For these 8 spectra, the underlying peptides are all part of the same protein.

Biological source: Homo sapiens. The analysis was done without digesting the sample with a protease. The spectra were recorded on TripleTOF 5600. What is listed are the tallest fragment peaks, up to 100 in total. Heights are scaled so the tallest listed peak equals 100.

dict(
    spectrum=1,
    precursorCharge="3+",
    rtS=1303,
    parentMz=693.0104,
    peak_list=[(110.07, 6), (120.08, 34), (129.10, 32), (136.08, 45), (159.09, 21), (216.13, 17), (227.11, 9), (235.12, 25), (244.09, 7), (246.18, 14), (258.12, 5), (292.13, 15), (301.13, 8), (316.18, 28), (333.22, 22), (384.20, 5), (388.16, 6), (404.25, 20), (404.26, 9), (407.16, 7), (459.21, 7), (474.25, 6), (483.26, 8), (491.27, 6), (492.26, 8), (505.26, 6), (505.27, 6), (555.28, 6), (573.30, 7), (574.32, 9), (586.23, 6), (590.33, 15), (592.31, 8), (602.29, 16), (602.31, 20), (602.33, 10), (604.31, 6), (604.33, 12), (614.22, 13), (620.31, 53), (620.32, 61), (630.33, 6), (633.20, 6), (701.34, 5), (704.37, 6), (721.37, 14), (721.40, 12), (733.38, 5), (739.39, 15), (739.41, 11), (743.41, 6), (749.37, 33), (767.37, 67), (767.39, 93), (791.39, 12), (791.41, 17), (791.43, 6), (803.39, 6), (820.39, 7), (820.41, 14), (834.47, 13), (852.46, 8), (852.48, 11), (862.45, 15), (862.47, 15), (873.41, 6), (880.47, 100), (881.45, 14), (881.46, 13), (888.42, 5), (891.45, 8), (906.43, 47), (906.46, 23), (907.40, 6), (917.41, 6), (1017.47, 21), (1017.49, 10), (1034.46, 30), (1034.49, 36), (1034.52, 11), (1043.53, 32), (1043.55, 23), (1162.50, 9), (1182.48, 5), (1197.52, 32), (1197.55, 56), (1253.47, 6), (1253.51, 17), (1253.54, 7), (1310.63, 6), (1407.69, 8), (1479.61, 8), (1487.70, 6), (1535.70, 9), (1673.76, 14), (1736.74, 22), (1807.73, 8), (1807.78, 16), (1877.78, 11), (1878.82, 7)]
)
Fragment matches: immonium H at 110.07 | immonium F at 120.08 | immonium Y at 136.08 | immonium W at 159.09 | SK internal at 216.13 | b2 at 235.12 | QD internal at 244.09 | y2 at 246.18 | WA internal at 258.12 | YQ internal at 292.13 | b3-H2O at 316.18 | y3 at 333.22 | b7(2+) at 384.20 | SNW internal at 388.16 | y4 at 404.25 | b5-H2O at 474.25 | b5 at 492.26 | y5-NH3 at 573.30 | y5 at 590.33 | b6-H2O at 602.31 | b6 at 620.31 | PVTGQF internal at 630.33 | y6 at 704.37 | a7 at 739.39 | b7-H2O at 749.37 | b7 at 767.39 | y7 at 791.41 | a8 at 852.48 | b8-H2O at 862.45 | b8 at 880.47 | y8-H2O at 888.42 | y8 at 906.43 | b16-H2O(2+) at 907.40 | y9-NH3 at 1017.47 | y9 at 1034.49 | b9 at 1043.53 | y10 at 1197.55 | y11 at 1310.63 | b13 at 1487.70 | b14 at 1673.76
First choice: HPVTGQFLYQDSNWASKV (confident)

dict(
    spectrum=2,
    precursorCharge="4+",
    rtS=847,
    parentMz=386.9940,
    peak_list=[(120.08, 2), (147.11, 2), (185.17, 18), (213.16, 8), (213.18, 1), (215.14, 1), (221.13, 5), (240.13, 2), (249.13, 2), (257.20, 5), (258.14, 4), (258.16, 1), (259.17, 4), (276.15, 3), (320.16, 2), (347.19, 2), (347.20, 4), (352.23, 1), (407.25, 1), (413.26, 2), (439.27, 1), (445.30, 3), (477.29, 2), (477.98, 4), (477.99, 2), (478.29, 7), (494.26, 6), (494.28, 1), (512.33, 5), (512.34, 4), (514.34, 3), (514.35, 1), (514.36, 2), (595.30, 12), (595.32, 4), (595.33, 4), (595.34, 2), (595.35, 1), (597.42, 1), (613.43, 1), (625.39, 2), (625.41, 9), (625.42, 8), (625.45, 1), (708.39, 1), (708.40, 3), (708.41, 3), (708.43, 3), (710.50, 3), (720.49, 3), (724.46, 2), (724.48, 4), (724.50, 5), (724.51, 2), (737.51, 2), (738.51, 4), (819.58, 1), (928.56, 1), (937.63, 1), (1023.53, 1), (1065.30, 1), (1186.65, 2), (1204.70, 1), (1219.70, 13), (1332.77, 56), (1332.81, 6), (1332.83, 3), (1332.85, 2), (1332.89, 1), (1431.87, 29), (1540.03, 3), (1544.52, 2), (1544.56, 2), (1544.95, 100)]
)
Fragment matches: immonium F at 120.08 | y1 at 147.11 | a2 at 185.17 | b2 at 213.16 | y2-H2O at 258.14 | y2 at 276.15 | TFA internal at 320.16 | y3 at 347.19 | y11(3+) at 407.25 | RAGK internal at 413.26 | y4 at 494.26 | y5 at 595.30 | y6 at 708.40 | y11 at 1219.70 | y12 at 1332.81 | y13 at 1431.87 | precursor at 1544.95
First choice: IVIVRAGKITFAEK (confident)

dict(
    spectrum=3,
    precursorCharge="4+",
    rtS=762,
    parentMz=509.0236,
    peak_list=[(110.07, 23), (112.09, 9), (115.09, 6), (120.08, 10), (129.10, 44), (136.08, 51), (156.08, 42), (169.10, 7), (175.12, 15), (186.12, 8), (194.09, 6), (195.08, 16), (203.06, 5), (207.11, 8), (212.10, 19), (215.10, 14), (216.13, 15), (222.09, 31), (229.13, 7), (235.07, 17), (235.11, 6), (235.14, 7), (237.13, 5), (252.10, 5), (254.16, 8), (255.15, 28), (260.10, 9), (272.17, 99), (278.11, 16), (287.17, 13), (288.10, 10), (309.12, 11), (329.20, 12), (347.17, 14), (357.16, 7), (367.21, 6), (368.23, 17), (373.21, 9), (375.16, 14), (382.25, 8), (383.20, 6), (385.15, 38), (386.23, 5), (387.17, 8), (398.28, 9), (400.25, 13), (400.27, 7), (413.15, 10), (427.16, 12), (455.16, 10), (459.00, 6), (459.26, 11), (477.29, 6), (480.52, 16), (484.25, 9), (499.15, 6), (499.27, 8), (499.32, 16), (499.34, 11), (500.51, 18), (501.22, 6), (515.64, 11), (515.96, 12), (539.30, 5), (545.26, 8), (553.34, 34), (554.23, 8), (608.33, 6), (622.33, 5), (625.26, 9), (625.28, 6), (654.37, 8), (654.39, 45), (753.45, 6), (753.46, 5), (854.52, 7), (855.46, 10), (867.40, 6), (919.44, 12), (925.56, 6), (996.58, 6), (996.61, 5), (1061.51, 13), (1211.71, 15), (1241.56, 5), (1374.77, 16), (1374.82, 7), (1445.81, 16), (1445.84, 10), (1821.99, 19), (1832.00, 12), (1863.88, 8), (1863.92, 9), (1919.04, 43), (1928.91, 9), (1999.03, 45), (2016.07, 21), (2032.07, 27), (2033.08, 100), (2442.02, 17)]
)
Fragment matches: immonium H at 110.07 | immonium Y at 136.08 | y1 at 156.08 | b2-H2O at 194.09 | b2-NH3 at 195.08 | b2 at 212.10 | b3-NH3 at 252.10 | y2 at 255.15 | GGY internal at 278.11 | SKA internal at 287.17 | b4-NH3 at 309.12 | y3 at 368.23 | ATVT internal at 373.21 | PGGY internal at 375.16 | GKLV internal at 398.28 | TGKL internal at 400.25 | y19(4+) at 480.52 | y15(3+) at 515.64 | y5 at 553.34 | y6 at 654.39 | y7 at 753.46 | y8 at 854.52 | y9 at 925.56 | y10 at 996.58 | y12 at 1211.71 | y13 at 1374.77 | y14 at 1445.81 | y18 at 1821.99 | y19 at 1919.04 | precursor at 2033.08
First choice: NPGGYVAYSKAATVTGKLVH (confident)

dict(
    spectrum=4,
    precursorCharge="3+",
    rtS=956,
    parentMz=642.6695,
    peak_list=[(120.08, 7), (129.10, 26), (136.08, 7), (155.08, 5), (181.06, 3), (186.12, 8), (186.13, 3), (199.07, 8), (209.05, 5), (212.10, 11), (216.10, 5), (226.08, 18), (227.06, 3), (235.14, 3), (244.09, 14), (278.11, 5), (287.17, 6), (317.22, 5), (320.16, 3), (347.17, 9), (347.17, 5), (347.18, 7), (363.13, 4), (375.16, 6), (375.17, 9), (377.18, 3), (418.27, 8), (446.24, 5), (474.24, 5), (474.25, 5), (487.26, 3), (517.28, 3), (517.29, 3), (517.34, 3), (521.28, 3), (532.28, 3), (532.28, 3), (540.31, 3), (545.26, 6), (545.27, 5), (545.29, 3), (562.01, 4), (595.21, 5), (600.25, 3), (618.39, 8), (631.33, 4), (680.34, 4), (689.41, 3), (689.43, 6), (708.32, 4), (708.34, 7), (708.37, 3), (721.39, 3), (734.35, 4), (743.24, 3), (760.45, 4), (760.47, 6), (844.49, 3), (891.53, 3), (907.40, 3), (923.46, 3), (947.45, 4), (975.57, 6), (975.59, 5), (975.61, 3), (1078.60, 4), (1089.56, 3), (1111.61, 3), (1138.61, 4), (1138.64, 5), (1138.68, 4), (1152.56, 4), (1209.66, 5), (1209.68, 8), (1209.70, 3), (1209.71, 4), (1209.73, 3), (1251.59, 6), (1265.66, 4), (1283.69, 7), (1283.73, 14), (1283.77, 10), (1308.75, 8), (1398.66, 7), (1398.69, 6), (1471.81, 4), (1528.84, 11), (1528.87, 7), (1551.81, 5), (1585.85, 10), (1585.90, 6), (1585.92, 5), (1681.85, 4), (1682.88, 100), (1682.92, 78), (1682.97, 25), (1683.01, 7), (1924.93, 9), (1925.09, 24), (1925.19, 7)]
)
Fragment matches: immonium Y at 136.08 | a2 at 216.10 | b2-H2O at 226.08 | b2-NH3 at 227.06 | b2 at 244.09 | y3 at 317.22 | GYV internal at 320.16 | PGGY internal at 375.17 | GGYV internal at 377.18 | y4 at 418.27 | PGGYV internal at 474.24 | y5 at 517.34 | PGGYVA internal at 545.27 | b6-H2O at 600.25 | y6 at 618.39 | y7 at 689.43 | y8 at 760.45 | y10 at 975.59 | y11 at 1138.64 | y12 at 1209.68 | y13 at 1308.75 | y14 at 1471.81 | y15 at 1528.84 | y16 at 1585.85 | y17 at 1682.92
First choice: ENPGGYVAYSKAATVTGKL (confident)

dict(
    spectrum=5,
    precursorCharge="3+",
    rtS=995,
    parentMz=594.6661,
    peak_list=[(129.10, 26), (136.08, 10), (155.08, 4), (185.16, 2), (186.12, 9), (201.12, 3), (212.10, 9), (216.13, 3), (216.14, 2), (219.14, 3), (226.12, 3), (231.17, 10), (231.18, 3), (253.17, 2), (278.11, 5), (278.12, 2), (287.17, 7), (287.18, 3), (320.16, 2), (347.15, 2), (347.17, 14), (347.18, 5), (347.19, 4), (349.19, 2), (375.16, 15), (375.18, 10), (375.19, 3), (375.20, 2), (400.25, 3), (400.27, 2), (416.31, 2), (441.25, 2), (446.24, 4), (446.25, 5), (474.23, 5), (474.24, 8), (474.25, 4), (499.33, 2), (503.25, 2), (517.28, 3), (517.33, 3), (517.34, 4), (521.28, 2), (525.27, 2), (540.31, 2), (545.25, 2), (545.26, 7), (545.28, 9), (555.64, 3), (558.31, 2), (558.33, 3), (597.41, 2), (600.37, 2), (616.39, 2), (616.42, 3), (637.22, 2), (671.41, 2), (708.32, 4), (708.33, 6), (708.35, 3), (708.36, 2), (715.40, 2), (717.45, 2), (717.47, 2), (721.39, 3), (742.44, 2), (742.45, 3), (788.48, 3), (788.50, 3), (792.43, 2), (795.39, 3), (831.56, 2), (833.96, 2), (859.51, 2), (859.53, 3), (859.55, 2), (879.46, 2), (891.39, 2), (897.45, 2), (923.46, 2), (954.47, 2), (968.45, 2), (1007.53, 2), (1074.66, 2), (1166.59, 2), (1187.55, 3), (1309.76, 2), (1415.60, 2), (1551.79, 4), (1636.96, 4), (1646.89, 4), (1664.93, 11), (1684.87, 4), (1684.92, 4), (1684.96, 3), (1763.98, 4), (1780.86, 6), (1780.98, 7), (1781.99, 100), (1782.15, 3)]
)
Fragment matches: immonium Y at 136.08 | b3 at 212.10 | y2 at 231.17 | GGY internal at 278.11 | GYV internal at 320.16 | a4 at 347.17 | b4 at 375.16 | TGKL internal at 400.25 | a5 at 446.24 | b5 at 474.24 | a6 at 517.28 | y5 at 517.33 | b6 at 545.26 | b7 at 708.33 | y7 at 717.45 | y8 at 788.48 | y17-H2O(2+) at 833.96 | y9 at 859.53 | b9 at 923.46 | y11 at 1074.66 | b12 at 1166.59 | b16 at 1551.79 | b17-H2O at 1646.89 | b17 at 1664.93 | y17 at 1684.92
First choice: PGGYVAYSKAATVTGKLV (confident)

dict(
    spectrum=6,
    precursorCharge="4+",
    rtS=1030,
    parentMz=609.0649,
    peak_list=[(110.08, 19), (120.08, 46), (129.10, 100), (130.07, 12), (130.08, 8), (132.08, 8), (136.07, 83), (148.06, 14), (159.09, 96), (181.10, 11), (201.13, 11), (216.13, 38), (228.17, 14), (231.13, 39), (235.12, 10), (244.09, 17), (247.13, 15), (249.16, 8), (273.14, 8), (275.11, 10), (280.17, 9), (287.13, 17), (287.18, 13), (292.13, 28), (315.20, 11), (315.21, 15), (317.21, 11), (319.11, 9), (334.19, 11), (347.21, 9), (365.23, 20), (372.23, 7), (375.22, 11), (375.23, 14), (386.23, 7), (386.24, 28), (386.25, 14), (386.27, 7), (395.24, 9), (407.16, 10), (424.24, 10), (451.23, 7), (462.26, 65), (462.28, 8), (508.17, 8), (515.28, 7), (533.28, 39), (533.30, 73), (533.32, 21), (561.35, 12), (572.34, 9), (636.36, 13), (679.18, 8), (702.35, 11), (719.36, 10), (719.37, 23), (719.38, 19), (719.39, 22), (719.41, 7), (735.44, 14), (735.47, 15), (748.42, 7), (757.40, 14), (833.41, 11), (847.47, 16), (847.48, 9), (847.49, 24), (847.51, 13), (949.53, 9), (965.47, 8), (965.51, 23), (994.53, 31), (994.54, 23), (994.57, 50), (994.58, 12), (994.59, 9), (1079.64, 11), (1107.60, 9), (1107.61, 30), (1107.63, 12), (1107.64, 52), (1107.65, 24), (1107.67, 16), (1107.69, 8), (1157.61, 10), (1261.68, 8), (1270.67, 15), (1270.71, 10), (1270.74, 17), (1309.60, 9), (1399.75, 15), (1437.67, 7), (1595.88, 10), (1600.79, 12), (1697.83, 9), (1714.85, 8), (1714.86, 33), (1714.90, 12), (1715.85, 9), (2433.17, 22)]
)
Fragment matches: immonium F at 120.08 | immonium Y at 136.07 | y1 at 148.06 | immonium W at 159.09 | b2 at 228.17 | y2 at 247.13 | TGQ internal at 287.13 | HPV internal at 334.19 | b3-H2O at 347.21 | b3 at 365.23 | y3 at 375.22 | YQD internal at 407.16 | b8(2+) at 424.24 | y4 at 462.26 | b4 at 462.28 | y5-H2O at 515.28 | y5 at 533.30 | b5 at 561.35 | y6-NH3 at 702.35 | y6 at 719.37 | b7 at 719.41 | b13(2+) at 757.40 | y7 at 833.41 | b8 at 847.48 | b9 at 994.54 | a10 at 1079.64 | b10 at 1107.63 | b11 at 1270.71 | b14 at 1600.79 | b15-NH3 at 1697.83 | b15 at 1714.86 | b15 isotope at 1715.85
First choice: VKHPVTGQFLYQDSNWASKVE (confident)

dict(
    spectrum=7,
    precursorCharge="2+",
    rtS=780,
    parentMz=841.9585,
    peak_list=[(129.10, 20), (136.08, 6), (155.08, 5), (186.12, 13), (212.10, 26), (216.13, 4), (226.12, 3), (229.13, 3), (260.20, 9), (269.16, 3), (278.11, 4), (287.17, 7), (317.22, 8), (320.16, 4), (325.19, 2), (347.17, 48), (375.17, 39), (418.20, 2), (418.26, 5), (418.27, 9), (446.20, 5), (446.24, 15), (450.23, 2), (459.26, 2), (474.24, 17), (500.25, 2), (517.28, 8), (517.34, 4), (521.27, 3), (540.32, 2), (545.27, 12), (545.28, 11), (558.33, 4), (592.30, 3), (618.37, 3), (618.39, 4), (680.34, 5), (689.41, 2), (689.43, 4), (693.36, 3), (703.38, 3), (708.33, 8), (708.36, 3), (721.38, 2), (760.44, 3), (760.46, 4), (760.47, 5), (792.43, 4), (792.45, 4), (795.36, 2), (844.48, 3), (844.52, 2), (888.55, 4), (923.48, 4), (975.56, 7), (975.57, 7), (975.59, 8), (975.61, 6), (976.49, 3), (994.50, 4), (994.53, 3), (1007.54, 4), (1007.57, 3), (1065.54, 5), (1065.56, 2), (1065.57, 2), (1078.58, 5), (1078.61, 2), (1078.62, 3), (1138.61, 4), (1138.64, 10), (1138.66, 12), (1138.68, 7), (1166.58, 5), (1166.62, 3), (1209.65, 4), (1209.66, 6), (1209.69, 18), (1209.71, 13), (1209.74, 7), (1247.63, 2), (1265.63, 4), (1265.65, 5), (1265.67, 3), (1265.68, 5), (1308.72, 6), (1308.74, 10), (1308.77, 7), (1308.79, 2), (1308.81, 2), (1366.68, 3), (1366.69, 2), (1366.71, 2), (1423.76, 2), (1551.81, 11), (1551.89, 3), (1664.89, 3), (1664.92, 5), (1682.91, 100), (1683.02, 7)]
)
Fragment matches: immonium Y at 136.08 | b2 at 155.08 | b3 at 212.10 | y2 at 260.20 | SKA-H2O internal at 269.16 | GGY internal at 278.11 | SKA internal at 287.17 | y3 at 317.22 | GYV internal at 320.16 | a4 at 347.17 | b4 at 375.17 | y4 at 418.27 | a5 at 446.24 | AYSK internal at 450.23 | b5 at 474.24 | a6 at 517.28 | y5 at 517.34 | b6 at 545.27 | y6 at 618.39 | a7 at 680.34 | y7 at 689.41 | b7 at 708.33 | y8 at 760.46 | b8 at 795.36 | y9 at 888.55 | b9 at 923.48 | y10 at 975.59 | b10-H2O at 976.49 | b10 at 994.50 | b11 at 1065.54 | y11 at 1138.66 | b12 at 1166.58 | y12 at 1209.69 | b13-H2O at 1247.63 | b13 at 1265.65 | y13 at 1308.74 | b14 at 1366.69 | b16 at 1551.81 | precursor at 1682.91
First choice: PGGYVAYSKAATVTGKL (confident)

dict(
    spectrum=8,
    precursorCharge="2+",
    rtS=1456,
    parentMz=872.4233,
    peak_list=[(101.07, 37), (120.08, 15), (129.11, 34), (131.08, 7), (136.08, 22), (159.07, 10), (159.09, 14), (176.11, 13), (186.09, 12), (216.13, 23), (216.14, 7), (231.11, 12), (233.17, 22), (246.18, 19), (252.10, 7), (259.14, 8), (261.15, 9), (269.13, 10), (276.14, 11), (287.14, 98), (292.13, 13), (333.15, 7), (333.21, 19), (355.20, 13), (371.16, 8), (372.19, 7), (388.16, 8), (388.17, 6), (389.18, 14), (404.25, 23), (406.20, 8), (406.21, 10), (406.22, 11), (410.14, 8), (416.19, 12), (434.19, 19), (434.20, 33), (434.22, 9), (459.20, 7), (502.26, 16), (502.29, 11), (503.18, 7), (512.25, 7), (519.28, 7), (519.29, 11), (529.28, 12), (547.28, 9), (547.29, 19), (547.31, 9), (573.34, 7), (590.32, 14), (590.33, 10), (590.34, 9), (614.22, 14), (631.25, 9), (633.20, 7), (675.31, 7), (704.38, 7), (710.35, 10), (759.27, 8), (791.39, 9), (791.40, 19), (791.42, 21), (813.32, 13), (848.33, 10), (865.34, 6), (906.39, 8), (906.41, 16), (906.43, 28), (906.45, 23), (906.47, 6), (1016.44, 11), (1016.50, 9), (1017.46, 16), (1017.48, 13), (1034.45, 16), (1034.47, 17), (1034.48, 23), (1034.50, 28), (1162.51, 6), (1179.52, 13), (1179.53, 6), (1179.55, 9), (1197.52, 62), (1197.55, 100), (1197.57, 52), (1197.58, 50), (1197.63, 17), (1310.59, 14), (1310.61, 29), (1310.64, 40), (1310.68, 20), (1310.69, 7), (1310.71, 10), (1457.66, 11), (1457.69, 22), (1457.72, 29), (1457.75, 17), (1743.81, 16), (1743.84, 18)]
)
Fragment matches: immonium Q at 101.07 | immonium F at 120.08 | a2 at 131.08 | immonium Y at 136.08 | b2 at 159.07 | y2 at 246.18 | a3 at 259.14 | b3-H2O at 269.13 | b3 at 287.14 | y3 at 333.21 | y4 at 404.25 | a4 at 406.21 | b4-H2O at 416.19 | b4 at 434.20 | SNWA internal at 459.20 | a5 at 519.29 | b5-H2O at 529.28 | b5 at 547.29 | y5 at 590.33 | y6 at 704.38 | b6 at 710.35 | y7 at 791.40 | y8 at 906.43 | y9-H2O at 1016.50 | y9-NH3 at 1017.46 | y9 at 1034.48 | y10-H2O at 1179.55 | y10 at 1197.55 | y11 at 1310.64 | y12 at 1457.72 | precursor at 1743.84
First choice: TGQFLYQDSNWASKV (confident)

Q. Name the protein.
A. Transferrin receptor protein 1 (TFRC, P02786).

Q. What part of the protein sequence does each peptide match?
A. ENPGGYVAYSKAATVTGKL (214-232), NPGGYVAYSKAATVTGKLVH (215-234), PGGYVAYSKAATVTGKL (216-232), PGGYVAYSKAATVTGKLV (216-233), IVIVRAGKITFAEK (254-267), VKHPVTGQFLYQDSNWASKVE (513-533), HPVTGQFLYQDSNWASKV (515-532), TGQFLYQDSNWASKV (518-532).

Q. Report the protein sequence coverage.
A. Together they cover 56 out of 760 residues (7%).